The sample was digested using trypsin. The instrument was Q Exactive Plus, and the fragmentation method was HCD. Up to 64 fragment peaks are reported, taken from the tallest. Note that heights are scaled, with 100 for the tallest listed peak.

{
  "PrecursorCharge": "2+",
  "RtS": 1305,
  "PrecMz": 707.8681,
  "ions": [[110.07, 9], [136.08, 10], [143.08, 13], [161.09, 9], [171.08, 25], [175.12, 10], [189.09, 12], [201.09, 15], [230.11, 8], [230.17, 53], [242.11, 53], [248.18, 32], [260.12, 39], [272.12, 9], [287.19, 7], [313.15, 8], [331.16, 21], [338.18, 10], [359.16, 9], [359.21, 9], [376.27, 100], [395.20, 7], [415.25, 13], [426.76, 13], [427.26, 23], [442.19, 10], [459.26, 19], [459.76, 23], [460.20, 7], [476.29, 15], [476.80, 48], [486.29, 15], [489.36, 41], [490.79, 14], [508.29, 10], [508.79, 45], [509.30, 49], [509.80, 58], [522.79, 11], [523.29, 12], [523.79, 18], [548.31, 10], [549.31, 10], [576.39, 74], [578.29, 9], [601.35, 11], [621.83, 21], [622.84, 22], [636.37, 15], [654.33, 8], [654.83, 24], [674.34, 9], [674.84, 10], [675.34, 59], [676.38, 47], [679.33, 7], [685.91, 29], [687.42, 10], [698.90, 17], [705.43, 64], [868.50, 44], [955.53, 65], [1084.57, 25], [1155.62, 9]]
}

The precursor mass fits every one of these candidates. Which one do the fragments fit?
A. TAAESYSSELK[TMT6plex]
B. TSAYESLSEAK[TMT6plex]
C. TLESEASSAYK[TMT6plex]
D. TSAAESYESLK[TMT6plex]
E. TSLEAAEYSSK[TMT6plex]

The answer is D.

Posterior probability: 99%
Explained peaks: y(1) 376.27; y(2) 489.36; y(3) 576.39; y(4) 705.43; y(5) 868.50; y(6) 955.53; y(7) 1084.57; y(8) 1155.62; b(2) 189.09; b(3) 260.12; b(4) 331.16; b(5) 460.20; y(4)-H2O 687.42; b(2)-H2O 171.08; b(3)-H2O 242.11; b(4)-H2O 313.15; b(5)-H2O 442.19; a(2) 161.09; internal-AA 143.08; internal-AE 201.09; internal-SAA 230.11; internal-AAE 272.12; internal-SAAE 359.16; immonium Y 136.08; tag ion 230.17